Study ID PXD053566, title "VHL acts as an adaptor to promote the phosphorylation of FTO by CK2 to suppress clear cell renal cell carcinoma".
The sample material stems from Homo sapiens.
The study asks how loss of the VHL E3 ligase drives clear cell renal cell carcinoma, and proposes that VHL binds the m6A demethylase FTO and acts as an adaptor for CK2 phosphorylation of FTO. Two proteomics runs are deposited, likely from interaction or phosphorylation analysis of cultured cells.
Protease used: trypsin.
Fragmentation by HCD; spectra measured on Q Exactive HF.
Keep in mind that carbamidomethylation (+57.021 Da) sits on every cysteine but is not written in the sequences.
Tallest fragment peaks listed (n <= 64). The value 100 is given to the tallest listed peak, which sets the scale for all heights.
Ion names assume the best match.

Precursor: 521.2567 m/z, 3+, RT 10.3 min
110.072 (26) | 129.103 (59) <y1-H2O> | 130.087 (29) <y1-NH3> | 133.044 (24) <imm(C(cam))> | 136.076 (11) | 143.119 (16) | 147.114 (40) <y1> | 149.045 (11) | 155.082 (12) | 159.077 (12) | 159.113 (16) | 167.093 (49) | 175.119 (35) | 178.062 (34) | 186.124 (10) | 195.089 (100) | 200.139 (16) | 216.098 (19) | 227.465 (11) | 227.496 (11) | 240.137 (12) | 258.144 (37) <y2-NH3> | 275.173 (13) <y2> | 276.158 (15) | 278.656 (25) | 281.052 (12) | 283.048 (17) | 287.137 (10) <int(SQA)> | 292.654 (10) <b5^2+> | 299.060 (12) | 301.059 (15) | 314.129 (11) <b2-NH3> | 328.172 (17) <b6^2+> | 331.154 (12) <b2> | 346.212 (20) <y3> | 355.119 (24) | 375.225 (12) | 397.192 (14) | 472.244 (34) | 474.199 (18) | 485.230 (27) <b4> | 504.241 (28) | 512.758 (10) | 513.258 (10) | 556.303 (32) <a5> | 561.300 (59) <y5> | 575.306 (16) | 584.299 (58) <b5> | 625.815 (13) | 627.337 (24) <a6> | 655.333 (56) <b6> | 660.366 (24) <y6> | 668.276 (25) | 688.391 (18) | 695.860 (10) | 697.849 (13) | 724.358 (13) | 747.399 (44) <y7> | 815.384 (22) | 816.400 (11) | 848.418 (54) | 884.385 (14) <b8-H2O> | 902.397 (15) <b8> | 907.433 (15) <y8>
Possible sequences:
1) (+43.01)-MRPGVACSVSQAQK (strong, 85%)
2) other (very weak, 15%)
Modifications: carbamylation on the N-terminus; Formula: C62H108N22O21S2; Intensity explained: 44%; Bonds covered: 10 of 13; Measured neutral mass: 1560.748 Da